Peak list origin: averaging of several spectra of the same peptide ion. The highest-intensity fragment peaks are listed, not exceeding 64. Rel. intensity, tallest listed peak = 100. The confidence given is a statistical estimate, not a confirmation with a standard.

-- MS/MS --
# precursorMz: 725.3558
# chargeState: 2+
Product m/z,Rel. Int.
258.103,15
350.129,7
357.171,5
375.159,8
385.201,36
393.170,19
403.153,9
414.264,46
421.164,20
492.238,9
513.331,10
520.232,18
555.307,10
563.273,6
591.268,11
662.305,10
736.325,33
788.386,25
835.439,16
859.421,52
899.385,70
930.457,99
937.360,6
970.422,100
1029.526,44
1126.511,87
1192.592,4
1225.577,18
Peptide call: ADAYVAAC(+57.02)DVPGIK (confident, 99%)
Formula: C63H100N16O21S
Calculated mass: 1448.6970 Da
Intensity explained: 52%
Source protein: Zeta-carotene desaturase, chloroplastic/chromoplastic (ZDS1, Q9ZTP4)
Order not fixed by the main ion series: A1-A3, C8-D9, P11-K14
Assigned peaks: 414.264 [y4], 513.331 [y5], 788.386 [y7], 859.421 [y8], 930.457 [y9], 1029.526 [y10], 1192.592 [y11], 258.103 [b3], 421.164 [b4], 520.232 [b5], 591.268 [b6], 662.305 [b7], 937.360 [b9], 403.153 [b4-18], 393.170 [a4], 492.238 [a5], 563.273 [a6], 350.129 [internal-DAY]

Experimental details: This one is from Zea mays. Fragmentation mode: CID.